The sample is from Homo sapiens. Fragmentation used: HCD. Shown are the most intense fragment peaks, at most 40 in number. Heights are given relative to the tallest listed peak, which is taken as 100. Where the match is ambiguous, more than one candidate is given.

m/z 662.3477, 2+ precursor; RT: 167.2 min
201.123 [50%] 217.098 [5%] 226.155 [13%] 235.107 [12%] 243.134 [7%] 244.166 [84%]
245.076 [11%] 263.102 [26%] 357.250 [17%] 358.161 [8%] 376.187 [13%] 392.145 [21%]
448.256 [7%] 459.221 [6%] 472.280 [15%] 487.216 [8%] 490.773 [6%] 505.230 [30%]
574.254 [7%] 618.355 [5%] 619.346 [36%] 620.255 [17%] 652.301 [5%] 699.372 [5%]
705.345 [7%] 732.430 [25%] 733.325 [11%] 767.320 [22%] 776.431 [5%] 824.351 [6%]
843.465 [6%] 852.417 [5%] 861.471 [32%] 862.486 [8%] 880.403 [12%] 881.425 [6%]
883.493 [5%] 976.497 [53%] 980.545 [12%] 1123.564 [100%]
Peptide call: SIFDQ[Deamidated]LFDIPK
ID confidence: very strong
Also possible: n/a
Modifications: deamidation on Q5
Formula: C63H94N12O19
Error: +3.8 ppm
Bonds covered: 8 of 10
Taxon: Homo sapiens
Neutral mass: 1322.681 Da
Order not shown by the fragments: S1-I2, P10-K11
Fragment matches: 201.123 -> b2; 226.155 -> y2-H2O; 235.107 -> FD-CO internal; 243.134 -> Q[Deamidated]L internal; 244.166 -> y2; 245.076 -> DQ[Deamidated] internal; 263.102 -> FD internal; 357.250 -> y3; 358.161 -> DQ[Deamidated]L internal; 376.187 -> IFD internal; 392.145 -> FDQ[Deamidated] internal; 472.280 -> y4; 505.230 -> IFDQ[Deamidated] internal; 574.254 -> b5-H2O; 619.346 -> y5; 705.345 -> b6; 732.430 -> y6; 843.465 -> y7-H2O; 852.417 -> b7; 861.471 -> y7; 976.497 -> y8; 1123.564 -> y9